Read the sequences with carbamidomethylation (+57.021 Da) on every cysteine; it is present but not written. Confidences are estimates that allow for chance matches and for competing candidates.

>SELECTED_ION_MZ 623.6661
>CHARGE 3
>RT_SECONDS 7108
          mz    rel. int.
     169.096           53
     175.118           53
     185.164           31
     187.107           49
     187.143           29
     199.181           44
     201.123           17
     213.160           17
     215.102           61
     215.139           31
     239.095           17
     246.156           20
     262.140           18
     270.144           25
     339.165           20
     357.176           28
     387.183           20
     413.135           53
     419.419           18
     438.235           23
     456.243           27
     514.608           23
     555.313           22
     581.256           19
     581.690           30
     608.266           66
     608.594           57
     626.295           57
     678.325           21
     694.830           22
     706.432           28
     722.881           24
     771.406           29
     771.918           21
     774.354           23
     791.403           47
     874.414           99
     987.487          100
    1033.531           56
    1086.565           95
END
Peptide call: VDLPATSVVITFHNEAR
Reliability: confident, 99%
Modifications: none; Chemical formula: C83H133N23O26; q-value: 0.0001; Protein: Polypeptide N-acetylgalactosaminyltransferase 2 (Galnt2, Q6PB93); Residues: 132-148; Observed mass: 1867.976 Da; Residues the ladder does not order: V1-D2, A5-V8, H13-E15
Fragment ions: internal PA = 169.096, y_1 = 175.118, internal VI-CO = 185.164, a_2 = 187.107, internal IT-CO = 187.143, internal VI = 213.160, b_2 = 215.102, internal IT = 215.139, y_2 = 246.156, internal PAT = 270.144, internal PATS = 357.176, y_6²⁺ = 387.183, internal PATSV = 456.243, y_14³⁺ = 514.608, internal PATSVV = 555.313, y_5 = 626.295, y_13²⁺ = 722.881, y_14²⁺ = 771.406, y_7 = 874.414, y_8 = 987.487, y_9 = 1086.565

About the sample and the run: The biological source of the sample is Mus musculus. Conditions of this sample: strain: conditionally immortalized mouse podocyte line; material: differentiated podocytes (cultured cells); treatment: dasatinib; dose: 2 µM; time: 1 h treatment; extract: phosphotyrosine immunoprecipitation, in-gel trypsin digest. Enzyme: trypsin. The measurements were made on Q Exactive.